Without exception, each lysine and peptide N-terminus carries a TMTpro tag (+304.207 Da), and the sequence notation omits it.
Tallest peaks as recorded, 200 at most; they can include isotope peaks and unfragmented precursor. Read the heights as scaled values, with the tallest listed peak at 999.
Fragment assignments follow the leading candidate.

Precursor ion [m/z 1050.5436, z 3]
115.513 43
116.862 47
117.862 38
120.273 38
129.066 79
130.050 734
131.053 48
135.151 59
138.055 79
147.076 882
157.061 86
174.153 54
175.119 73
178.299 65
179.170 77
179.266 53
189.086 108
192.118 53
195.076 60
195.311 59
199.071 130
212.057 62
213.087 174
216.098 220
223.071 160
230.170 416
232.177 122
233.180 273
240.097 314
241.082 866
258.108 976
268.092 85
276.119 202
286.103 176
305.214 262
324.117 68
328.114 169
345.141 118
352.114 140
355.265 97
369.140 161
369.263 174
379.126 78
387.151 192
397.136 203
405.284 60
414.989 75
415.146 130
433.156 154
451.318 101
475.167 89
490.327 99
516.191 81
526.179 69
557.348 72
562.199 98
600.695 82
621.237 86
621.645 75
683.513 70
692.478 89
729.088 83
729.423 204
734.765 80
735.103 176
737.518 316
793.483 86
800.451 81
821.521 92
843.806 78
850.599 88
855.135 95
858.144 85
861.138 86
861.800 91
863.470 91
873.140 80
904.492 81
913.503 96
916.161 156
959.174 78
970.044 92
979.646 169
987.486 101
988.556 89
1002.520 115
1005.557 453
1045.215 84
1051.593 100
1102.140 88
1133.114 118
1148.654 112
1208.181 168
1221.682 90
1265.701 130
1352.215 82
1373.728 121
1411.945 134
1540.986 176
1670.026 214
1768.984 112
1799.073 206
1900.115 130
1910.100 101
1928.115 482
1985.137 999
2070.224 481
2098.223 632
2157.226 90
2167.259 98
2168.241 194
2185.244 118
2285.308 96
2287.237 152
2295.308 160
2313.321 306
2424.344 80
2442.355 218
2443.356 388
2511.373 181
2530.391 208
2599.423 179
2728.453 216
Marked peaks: 147.08 is y1 +Q; 276.12 is y2 +E; 621.24 is y5 +SEE; 737.52 is b1 +K; 369.26 is b1++; 850.60 is b2 +L; 979.65 is b3 +E; 490.33 is b3++; 1411.95 is b4 +K; 1540.99 is b5 +E; 1670.03 is b6 +E; 1799.07 is b7 +E; 1928.12 is b8 +E; 1985.14 is b9 +G; 2098.22 is b10 +I; 2185.24 is b11 +S; 2313.32 is b12 +Q; 2442.36 is b13 +E; 1221.68 is b13++; 129.07 is y1-H2O; 258.11 is y2-H2O; 387.15 is y3-H2O; 516.19 is y4-H2O; 1910.10 is b8-H2O; 2167.26 is b11-H2O; 2168.24 is b11-NH3; 2295.31 is b12-H2O; 1148.65 is b12-NH3++; 2424.34 is b13-H2O; 2511.37 is b14-H2O; 2728.45 is b16-NH3; 1900.12 is a8; 2070.22 is a10; 2285.31 is a12; 216.10 is internal-SQ; 345.14 is internal-SQE; 433.16 is internal-ESSE; 475.17 is internal-SEEE; 305.21 is whole tag; 135.15 is tag reporter; 2443.36 is b13 iso1
ID: KLEKEEEEGISQESSEEEQ, secure
PTMs: only the fixed ones; Molecular formula: C114[13C]21H220N26[15N]6O52; Precursor error: +0.3 ppm; Intensity explained: 49%; Bonds covered: 16 of 18; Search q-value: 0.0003; Neutral mass: 3148.609 Da

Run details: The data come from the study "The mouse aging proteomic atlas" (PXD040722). Material from Mus musculus was analysed. Recorded for this sample: strain: C57BL/6J; genotype: wild type; mixed in run: ages 6, 15, 24 and 30 months. Proteins were proteolysed with trypsin. Spectrometer: Orbitrap Fusion Lumos.